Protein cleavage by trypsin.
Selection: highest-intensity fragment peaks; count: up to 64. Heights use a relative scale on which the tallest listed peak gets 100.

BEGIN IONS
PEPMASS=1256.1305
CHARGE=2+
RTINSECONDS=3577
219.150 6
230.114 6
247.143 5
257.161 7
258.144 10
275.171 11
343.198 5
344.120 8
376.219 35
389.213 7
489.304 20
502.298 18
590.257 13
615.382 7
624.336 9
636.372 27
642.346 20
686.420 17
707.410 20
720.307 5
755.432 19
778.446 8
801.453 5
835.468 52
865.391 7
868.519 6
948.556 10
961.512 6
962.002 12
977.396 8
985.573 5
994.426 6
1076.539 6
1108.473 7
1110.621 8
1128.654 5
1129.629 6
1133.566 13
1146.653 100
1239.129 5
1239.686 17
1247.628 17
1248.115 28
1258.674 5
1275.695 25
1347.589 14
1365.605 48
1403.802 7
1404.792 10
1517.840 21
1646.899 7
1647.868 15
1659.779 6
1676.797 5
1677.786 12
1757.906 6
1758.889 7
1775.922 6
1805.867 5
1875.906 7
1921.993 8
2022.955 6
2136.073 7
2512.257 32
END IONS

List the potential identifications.
- FVNNDFQENKEPTIGAAFLTQK [secure]

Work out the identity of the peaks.
1146.653	y(11)
835.468	y(8)
1365.605	b(11)
376.219	y(3)
636.372	y(5)
1275.695	y(12)
1517.840	y(14)
707.410	y(6)
489.304	y(4)
1247.628	precursor-NH3++
1347.589	b(11)-H2O
590.257	b(5)
275.171	y(2)
258.144	y(2)-NH3
948.556	y(9)
1921.993	y(17)
344.120	int NND
977.396	b(8)-NH3
778.446	y(7)
865.391	b(7)
1108.473	b(9)
1875.906	b(17)
257.161	y(2)-H2O
1403.802	y(13)
994.426	b(8)
1659.779	b(14)-NH3
1129.629	y(11)-NH3
2022.955	b(18)
1757.906	y(16)-NH3
230.114	int TQ
961.512	y(17)++
219.150	a(2)
1676.797	b(14)
1128.654	y(11)-H2O
1258.674	y(12)-NH3
720.307	b(6)-NH3
343.198	int LTQ
247.143	b(2)

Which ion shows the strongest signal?
That peak, m/z 1146.653, is y(11): the last 11 residues (PTIGAAFLTQK), charge 1+.